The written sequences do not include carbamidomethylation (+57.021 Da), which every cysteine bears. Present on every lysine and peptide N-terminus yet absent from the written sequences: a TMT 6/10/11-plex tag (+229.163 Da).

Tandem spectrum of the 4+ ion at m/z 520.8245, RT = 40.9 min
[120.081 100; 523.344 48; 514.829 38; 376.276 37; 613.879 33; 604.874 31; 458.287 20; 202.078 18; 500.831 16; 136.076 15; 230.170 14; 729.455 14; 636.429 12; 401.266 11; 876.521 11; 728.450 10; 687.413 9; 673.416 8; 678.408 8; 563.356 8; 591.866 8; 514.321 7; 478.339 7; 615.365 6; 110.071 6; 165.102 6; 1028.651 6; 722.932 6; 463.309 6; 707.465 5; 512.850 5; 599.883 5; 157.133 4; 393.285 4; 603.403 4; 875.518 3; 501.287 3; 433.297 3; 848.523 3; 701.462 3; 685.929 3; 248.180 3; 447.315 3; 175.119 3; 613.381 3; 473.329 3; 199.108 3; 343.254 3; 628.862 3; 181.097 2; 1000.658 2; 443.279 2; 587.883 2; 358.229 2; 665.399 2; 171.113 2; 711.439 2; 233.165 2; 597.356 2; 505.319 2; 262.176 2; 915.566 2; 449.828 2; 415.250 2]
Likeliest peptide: KVDNLPTFAIFK - 99%
Chemical formula: C91[13C]12H165N18[15N]3O23
Mass error: -0.6 ppm
Cleavages seen: 9 of 11
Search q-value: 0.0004
Measured neutral mass: 2079.269 Da
Peptide ends: one end was not made by the enzyme
Assignments:
- F immonium, 120.081
- int. PT-28, 171.113
- int. PT-18, 181.097
- int. PT, 199.108
- intact tag, 230.170
- y2^2+, 262.176
- y1, 376.276
- b3^2+, 401.266
- b4^2+, 458.287
- b5^2+, 514.829
- y2, 523.344
- b6^2+, 563.356
- b7-18^2+, 604.874
- b7^2+, 613.879
- y3, 636.429
- b8-18^2+, 678.408
- b8^2+, 687.413
- y4, 707.465
- b9^2+, 722.932
- b4, 915.566
- a5, 1000.658
- b5, 1028.651

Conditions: The origin of the sample is Chryseobacterium sp. P567. Recorded for this sample: strain: WX1; material: cells; time: 24 h; medium: doxycycline degradation medium. The digesting enzyme was trypsin. Instrument: Orbitrap Exploris 480 (fragmentation by HCD).